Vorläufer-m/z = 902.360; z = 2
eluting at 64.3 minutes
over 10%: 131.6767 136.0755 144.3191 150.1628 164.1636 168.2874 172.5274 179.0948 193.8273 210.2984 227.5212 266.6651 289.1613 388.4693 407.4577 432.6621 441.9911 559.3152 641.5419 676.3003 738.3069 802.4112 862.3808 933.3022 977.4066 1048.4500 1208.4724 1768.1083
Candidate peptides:
- GFYNNC[+57.0215]ADWGSQDNR, 90%
Cleavages seen: 6 of 14 | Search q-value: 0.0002 | From protein: Uncharacterized LOC115578787 (LOC115578787, A0A671VS94) | Taxon: Sparus aurata | Order not shown by the fragments: G1-N5, G10-D13, N14-R15
Fragment matches: y2 = 289.1613, y6 = 676.3003, y7 = 862.3808, y8 = 977.4066, y9 = 1048.4500, y10 = 1208.4724, imm(Y) = 136.0755

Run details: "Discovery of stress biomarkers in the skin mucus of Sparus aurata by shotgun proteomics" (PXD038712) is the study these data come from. The sample was sourced from Sparus aurata. Recorded for this sample: material: skin mucus; treatment: hypoxia. The proteins underwent trypsin digestion. The instrument in this experiment was Q Exactive.